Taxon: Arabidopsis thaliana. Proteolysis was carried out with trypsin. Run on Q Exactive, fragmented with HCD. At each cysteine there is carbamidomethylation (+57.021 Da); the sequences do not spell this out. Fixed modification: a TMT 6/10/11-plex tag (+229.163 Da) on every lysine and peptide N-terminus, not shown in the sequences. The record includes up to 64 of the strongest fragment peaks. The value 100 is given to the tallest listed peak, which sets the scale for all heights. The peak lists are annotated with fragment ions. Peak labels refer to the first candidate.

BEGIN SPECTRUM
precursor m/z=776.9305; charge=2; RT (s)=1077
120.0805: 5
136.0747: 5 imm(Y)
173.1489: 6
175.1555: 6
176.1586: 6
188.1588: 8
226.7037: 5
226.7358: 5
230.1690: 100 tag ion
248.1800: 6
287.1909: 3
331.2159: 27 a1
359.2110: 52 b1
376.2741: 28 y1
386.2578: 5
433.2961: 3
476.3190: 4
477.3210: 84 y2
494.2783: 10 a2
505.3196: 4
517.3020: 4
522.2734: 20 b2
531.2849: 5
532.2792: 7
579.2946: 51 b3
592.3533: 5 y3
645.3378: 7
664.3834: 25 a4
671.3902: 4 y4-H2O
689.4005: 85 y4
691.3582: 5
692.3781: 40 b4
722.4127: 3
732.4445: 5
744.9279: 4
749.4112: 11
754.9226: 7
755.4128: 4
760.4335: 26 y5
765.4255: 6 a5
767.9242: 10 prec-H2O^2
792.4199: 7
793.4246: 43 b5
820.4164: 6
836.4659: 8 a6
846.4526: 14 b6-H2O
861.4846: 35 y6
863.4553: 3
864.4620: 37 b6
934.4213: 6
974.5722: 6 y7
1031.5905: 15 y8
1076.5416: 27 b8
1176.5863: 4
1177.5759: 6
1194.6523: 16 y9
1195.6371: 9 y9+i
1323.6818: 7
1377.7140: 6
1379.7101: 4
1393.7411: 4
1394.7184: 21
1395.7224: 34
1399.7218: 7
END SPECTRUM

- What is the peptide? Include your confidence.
  EYGITAPDTK, 99%

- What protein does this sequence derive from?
  Glycine--tRNA ligase, mitochondrial 1 (At1g29880, O23627), residues 257 to 266 (not unique: other genes encoding it, 3).

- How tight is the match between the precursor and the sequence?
  Theory gives m/z 776.9348; the error is then -5.5 ppm.